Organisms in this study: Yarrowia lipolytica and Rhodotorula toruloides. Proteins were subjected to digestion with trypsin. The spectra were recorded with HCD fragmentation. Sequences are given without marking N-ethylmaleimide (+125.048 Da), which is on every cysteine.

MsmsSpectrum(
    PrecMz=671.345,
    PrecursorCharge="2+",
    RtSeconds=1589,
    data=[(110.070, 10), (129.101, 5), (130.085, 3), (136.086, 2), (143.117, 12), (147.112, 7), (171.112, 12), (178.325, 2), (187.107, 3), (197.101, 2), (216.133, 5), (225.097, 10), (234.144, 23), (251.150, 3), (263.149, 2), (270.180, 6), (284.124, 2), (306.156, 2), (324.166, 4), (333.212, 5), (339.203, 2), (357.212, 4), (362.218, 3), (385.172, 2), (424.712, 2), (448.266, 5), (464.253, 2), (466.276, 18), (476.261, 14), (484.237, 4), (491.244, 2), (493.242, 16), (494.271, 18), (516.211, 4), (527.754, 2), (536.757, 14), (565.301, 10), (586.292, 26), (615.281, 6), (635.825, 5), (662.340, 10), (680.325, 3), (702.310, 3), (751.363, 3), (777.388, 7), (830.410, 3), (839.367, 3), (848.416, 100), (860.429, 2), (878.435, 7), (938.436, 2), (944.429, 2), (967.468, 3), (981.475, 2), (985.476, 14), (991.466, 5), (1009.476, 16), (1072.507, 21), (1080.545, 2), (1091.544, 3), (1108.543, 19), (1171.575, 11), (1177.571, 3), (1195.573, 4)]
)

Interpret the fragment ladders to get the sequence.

With m/z 671.345 and charge 2+, the precursor has a neutral mass of 1340.675 Da.

The y series goes from the C-terminus, and its starting value is water plus a proton (19.018):
y1 147.112: +128.094 = K
y2 234.144: +87.032 = S
y3 333.212: +99.068 = V
y4 464.253: +131.041 = M
y5 565.301: +101.048 = T
y6 680.325: +115.024 = D
y7 751.363: +71.038 = A
y8 848.416: +97.053 = P
y9 985.476: +137.060 = H
y10 1072.507: +87.031 = S
y11 1171.575: +99.068 = V
Last y ion to whole peptide (MH+): 170.11 = tentatively A + V, or G + L/I, order unknown

With a proton (1.007) as the starting point, the b ladder from the N-terminus reads:
b2 171.112: +170.105 = tentatively A + V, or G + L/I, order unknown
b3 270.180: +99.068 = V
b4 357.212: +87.032 = S
b5 494.271: +137.059 = H
b ion 777.388: +283.117 = tentatively P + W, order unknown
b ion 878.435: +101.047 = T
b ion 1009.476: +131.041 = M
b ion 1108.543: +99.067 = V
b ion 1195.573: +87.030 = S
Delta (MH+ - H2O - last b): 128.10 = K

From these steps alone: [170.105 Da]VSHPADTMVSK.

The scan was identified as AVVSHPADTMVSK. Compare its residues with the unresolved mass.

AV accounts for the 170.105 gap (calc. 170.106).
The peptide's calculated mass is 1340.676 Da.

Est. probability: 99%
Peaks accounted for: 147.112 y1 +K; 234.144 y2 +S; 333.212 y3 +V; 464.253 y4 +M; 565.301 y5 +T; 680.325 y6 +D; 751.363 y7 +A; 848.416 y8 +P; 424.712 y8 2+; 985.476 y9 +H; 493.242 y9 2+; 1072.507 y10 +S; 536.757 y10 2+; 1171.575 y11 +V; 586.292 y11 2+; 635.825 y12 2+ +V; 171.112 b2 +AV; 270.180 b3 +V; 357.212 b4 +S; 494.271 b5 +H; 777.388 b8 +PAD; 878.435 b9 +T; 1009.476 b10 +M; 1108.543 b11 +V; 1195.573 b12 +S; 129.101 y1-H2O; 130.085 y1-NH3; 216.133 y2-H2O; 830.410 y8-H2O; 967.468 y9-H2O; 484.237 y9-H2O 2+; 527.754 y10-H2O 2+; 339.203 b4-H2O; 476.261 b5-H2O; 860.429 b9-H2O; 991.466 b10-H2O; 1177.571 b12-H2O; 143.117 a2; 466.276 a5; 981.475 a10; 1080.545 a11; 662.340 precursor-H2O 2+; 187.107 int(VS); 197.101 int(SH-CO); 225.097 int(SH); 284.124 int(PAD); 306.156 int(HPA); 324.166 int(VSH); 385.172 int(PADT); 516.211 int(PADTM); 615.281 int(PADTMV); 110.070 immonium H